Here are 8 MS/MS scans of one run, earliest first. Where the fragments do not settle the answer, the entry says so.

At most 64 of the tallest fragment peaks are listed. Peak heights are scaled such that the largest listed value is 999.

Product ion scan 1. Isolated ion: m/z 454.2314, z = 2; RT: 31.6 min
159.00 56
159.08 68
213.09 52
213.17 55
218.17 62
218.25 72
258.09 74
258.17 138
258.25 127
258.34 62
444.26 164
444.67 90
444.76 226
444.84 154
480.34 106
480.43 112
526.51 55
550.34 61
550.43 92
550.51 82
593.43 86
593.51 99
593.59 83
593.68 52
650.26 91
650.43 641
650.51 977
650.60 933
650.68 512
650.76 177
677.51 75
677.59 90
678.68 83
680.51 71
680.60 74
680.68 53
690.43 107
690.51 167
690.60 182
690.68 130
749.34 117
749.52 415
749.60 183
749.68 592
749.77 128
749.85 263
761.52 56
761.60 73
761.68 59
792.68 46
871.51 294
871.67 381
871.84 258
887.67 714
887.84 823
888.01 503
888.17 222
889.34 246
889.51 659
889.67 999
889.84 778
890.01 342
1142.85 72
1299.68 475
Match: TGVGLM[+15.9949]DAK
Match confidence: leaning, 80%
Could also be: anything else - doubtful, 20%
Peaks accounted for: y2 (218.25); y4 (480.43); y5 (593.51); y6 (650.51); y7 (749.68); b3 (258.17); b7 (690.60); b8 (761.60)

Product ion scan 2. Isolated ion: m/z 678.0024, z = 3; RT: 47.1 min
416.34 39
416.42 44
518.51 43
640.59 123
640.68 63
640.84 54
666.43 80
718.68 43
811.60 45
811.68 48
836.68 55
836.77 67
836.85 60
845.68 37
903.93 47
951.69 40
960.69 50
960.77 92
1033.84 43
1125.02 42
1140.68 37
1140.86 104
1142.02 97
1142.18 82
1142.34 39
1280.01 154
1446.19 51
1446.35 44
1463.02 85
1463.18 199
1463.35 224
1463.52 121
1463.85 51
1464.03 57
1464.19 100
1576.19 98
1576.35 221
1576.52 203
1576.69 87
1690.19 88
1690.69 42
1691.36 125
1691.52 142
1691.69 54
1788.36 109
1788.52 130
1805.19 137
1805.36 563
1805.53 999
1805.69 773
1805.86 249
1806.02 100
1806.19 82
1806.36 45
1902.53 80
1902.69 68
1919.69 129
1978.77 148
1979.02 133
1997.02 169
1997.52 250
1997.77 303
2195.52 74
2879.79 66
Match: not identified

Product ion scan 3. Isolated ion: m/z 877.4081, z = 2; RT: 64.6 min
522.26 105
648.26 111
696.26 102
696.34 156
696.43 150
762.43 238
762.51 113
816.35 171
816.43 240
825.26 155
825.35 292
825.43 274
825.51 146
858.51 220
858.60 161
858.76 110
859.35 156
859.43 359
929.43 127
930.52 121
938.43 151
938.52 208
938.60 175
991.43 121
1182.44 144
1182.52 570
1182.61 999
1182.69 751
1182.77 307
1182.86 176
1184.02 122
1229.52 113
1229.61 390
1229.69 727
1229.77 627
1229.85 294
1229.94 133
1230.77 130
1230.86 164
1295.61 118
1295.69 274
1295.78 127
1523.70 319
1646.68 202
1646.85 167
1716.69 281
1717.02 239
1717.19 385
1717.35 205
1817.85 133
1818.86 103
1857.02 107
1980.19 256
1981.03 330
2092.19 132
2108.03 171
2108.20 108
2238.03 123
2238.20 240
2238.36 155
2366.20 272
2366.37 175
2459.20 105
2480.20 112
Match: TELDIN[+0.9840]EIEAYNSNK
Match confidence: leaning, 65%
Could also be: anything else - doubtful, 35%
Peaks accounted for: y6 (696.34); y7 (825.35); y8 (938.52); y10 (1182.61); y11 (1295.69); y13 (1523.70); y13 2+ (762.43); b7 (816.43); b8 (929.43)

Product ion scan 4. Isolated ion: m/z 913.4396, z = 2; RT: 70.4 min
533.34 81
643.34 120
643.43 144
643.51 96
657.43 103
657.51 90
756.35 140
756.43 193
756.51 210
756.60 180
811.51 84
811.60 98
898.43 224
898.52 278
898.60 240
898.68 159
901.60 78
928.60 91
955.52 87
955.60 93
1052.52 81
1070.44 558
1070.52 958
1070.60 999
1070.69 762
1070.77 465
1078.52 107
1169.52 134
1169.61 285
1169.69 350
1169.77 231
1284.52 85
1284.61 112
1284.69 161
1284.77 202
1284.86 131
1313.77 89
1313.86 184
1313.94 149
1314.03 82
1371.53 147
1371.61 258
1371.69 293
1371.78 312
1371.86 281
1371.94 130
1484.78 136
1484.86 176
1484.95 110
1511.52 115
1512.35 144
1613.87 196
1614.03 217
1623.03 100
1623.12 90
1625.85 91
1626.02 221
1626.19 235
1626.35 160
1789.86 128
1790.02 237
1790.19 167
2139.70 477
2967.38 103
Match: VIEISDVN[+0.9840]GSDYSLEGK
Match confidence: fairly confident, 90%
Could also be: n/a
Peaks accounted for: y5 (533.34); y7 (811.60); y8 (898.52); y9 (955.60); y10 (1070.60); y11 (1169.69); y12 (1284.77); y13 (1371.78); y14 (1484.86); y15 (1614.03); b6 (657.43); b7 (756.51); b9 (928.60); b15 (1623.03); y10-H2O (1052.52)

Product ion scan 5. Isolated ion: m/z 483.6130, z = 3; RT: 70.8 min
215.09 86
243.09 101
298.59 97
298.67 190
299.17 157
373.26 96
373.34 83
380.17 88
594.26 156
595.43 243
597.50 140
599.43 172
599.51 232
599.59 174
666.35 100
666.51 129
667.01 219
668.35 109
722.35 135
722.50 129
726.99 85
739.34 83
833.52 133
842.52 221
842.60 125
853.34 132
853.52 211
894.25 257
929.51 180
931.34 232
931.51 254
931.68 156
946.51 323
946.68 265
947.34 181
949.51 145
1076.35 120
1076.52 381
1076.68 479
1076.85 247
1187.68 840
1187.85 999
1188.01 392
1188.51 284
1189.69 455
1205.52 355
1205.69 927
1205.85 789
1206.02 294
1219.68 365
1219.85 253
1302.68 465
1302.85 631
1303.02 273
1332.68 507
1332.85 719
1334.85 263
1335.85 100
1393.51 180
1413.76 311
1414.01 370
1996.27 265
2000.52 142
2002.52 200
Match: HNQLNDQILLIK
Match confidence: leaning, 65%
Could also be: anything else - doubtful, 35%
Peaks accounted for: y3 (373.26); y7 (842.52); b3 (380.17); b6 (722.35); b9 (1076.68); b10 (1189.69); b10 2+ (595.43); b11 (1302.85); y5 or y10 2+ (599.43)

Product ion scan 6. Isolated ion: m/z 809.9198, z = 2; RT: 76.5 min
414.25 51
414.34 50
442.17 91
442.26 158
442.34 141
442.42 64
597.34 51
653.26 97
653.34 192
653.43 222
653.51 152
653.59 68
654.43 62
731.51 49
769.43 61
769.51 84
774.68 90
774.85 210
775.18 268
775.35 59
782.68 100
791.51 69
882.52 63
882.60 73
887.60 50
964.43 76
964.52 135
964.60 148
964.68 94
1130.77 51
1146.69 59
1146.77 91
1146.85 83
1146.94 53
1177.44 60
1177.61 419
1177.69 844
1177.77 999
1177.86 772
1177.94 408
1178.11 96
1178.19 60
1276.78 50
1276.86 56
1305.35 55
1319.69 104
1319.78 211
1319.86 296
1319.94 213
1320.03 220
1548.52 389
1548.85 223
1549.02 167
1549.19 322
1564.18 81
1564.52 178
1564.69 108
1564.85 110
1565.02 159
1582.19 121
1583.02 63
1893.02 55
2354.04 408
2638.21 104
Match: AGDVVPVVITAYD[+57.0215]DK
Match confidence: doubtful, 20%
Could also be: AGDVVPVVITAYDD[+57.0215]K - doubtful, 15%; anything else - leaning, 65%
The peaks do not settle the modification site.
Peaks accounted for (best match): y4 (597.34); y6 (769.51); y7 (882.60); y10 (1177.77); y11 (1276.86); y14 2+ (774.85); b5 (442.26); y8-NH3 (964.60); a5 (414.25)

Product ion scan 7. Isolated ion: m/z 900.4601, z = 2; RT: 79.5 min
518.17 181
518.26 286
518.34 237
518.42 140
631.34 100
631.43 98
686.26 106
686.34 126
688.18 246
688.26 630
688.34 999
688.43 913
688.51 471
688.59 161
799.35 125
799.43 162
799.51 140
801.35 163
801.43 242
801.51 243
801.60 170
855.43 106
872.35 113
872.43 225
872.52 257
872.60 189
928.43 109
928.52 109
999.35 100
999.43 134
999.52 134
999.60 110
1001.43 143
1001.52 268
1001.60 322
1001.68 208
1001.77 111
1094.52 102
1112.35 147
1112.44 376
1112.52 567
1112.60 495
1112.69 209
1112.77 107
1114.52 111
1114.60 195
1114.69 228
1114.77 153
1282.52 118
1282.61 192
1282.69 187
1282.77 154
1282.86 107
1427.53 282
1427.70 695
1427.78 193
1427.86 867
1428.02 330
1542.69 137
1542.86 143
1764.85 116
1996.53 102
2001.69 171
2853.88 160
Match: SGIDPSQ[+0.9840]IEAIGITNQR
Match confidence: fairly confident, 95%
Could also be: n/a
Peaks accounted for: y4 (518.26); y5 (631.34); y6 (688.34); y7 (801.51); y8 (872.52); y9 (1001.60); y10 (1114.69); y13 (1427.86); y14 (1542.86); b7 (686.34); b8 (799.43); b9 (928.43); b10 (999.43); b11 (1112.52); b13 (1282.61); y8-NH3 (855.43); b11-H2O (1094.52)

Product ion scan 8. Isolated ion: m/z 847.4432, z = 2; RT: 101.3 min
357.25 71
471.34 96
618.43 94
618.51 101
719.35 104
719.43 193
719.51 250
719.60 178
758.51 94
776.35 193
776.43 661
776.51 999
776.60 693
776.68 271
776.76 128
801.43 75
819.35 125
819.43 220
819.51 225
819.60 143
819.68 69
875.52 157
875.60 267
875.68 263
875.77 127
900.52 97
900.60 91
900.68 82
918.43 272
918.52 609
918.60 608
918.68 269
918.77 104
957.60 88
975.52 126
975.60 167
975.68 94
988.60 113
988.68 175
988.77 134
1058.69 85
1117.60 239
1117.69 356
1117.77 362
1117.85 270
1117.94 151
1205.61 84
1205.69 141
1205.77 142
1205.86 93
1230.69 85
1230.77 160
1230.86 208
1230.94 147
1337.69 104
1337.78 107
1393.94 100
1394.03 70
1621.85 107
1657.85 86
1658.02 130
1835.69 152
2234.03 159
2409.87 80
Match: N[+0.9840]GQYIELVGTFNPLK
Match confidence: fairly confident, 90%
Could also be: NGQ[+0.9840]YIELVGTFNPLK - doubtful, 5%
The peaks do not settle the modification site.
Peaks accounted for (best match): y3 (357.25); y4 (471.34); y5 (618.51); y6 (719.51); y7 (776.51); y8 (875.60); y9 (988.68); y10 (1117.77); y11 (1230.86); y12 (1393.94); b7 (819.51); b8 (918.52); b9 (975.60); b12 (1337.78); y7-H2O (758.51); b7-H2O (801.43); b8-H2O (900.52); b9-H2O (957.60); b10-H2O (1058.69); b11-H2O (1205.77)

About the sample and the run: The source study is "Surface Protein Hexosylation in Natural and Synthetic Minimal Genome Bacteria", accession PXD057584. The study covers Mycoplasmoides genitalium G37 and Mycoplasma mycoides subsp. capri str. GM12. Sample details: strain: JCVI-Syn3A; material: membrane-enriched cell fraction; genotype: synthetic minimal genome; medium: SP4 medium with 3 mg/mL maltose; time: stationary phase; extract: trypsin/Lys-C digest, C18 cleanup. The protease used was trypsin. Instrument of acquisition: LTQ Orbitrap Velos Pro. Fragments were measured at unit resolution, so match them within 0.5 m/z.